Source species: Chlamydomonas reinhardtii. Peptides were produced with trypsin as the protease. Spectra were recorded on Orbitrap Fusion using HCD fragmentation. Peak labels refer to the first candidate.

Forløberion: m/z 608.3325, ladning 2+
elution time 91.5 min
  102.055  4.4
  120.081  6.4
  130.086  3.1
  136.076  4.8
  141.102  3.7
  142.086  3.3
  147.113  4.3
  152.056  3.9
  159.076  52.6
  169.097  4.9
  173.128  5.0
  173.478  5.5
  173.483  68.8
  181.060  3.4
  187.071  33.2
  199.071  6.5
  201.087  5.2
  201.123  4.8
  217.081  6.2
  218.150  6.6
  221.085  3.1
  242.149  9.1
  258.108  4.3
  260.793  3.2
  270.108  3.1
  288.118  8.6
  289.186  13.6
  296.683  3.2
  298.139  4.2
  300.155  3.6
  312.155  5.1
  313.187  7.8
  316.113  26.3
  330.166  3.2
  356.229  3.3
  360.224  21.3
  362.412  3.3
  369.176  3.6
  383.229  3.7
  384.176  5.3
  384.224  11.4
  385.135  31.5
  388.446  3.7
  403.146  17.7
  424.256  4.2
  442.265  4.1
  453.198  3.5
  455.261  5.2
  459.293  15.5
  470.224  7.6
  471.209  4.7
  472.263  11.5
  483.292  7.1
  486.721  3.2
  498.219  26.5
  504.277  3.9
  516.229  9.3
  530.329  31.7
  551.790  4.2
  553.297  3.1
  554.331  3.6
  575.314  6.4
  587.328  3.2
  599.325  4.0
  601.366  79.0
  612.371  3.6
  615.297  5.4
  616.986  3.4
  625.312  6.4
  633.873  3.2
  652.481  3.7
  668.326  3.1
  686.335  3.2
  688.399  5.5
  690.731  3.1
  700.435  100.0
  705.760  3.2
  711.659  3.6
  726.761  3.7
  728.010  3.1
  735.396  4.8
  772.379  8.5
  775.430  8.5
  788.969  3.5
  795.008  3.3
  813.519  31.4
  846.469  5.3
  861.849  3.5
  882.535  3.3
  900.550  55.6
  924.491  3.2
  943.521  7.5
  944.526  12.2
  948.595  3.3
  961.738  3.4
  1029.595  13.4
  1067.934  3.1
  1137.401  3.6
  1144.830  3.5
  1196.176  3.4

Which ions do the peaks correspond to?
Imm-E 102.06 | y1-NH3 130.09 | y1 147.11 | a2 159.08 | b2 187.07 | internal-ES-H2O 199.07 | internal-AE 201.09 | y2-NH3 201.12 | internal-ES 217.08 | y2 218.15 | internal-VAA 242.15 | a3 288.12 | y3 289.19 | internal-ESL-H2O 312.16 | internal-AAVA 313.19 | b3 316.11 | internal-ESL 330.17 | y4 360.22 | b4-H2O 385.14 | b4 403.15 | y5-NH3 442.27 | y5 459.29 | b5-H2O 498.22 | b5 516.23 | y6 530.33 | precursor-H2O²⁺ 599.33 | y7 601.37 | b6 615.30 | b7-H2O 668.33 | b7 686.34 | y8 700.44 | y9 813.52 | y10-H2O 882.54 | y10 900.55 | y11 1029.60

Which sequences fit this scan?
DAESLVAAVAAAK
Certainty: very strong